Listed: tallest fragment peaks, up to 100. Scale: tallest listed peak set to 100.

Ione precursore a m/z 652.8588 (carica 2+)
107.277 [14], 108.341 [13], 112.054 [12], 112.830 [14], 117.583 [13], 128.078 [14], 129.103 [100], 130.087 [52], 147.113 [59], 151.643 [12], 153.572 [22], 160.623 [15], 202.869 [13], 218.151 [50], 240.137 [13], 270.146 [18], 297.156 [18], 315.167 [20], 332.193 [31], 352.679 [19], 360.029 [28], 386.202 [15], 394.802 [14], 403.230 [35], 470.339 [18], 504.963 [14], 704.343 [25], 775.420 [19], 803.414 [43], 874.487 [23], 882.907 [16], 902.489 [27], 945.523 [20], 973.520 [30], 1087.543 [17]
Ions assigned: y1+ +K 147.11; y2+ +A 218.15; y3+ +N 332.19; y4+ +A 403.23; b5+ 704.34; b5++ 352.68; b6+ +V 803.41; b7+ +V 902.49; b8+ +A 973.52; b9+ +N 1087.54; y1-H2O+ 129.10; y1-NH3+ 130.09; y3-NH3+ 315.17; y4-NH3+ 386.20; a6+ 775.42; a7+ 874.49; a8+ 945.52
Peptide candidates: {"RYQQQVVANAK": 0.99}
Modifications: none; Formula: C56H93N19O17; Precursor mass error: +2.6 ppm; Cleavages seen: 6 of 10; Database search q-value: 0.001; Neutral mass: 1303.703 Da; Stretches of unproven order: R1-Q5

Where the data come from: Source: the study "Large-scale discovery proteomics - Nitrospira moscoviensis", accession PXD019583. The sample was prepared from Nitrospira moscoviensis. Experimental condition: strain: M-1; genome: NZ_CP011801.1; material: cells; medium: NOB mineral salts medium with nitrite; setting: membrane bioreactor, steady state; extract: membrane protein fraction (DDM solubilised). The proteins underwent trypsin digestion. What were the spectra measured on? Q Exactive.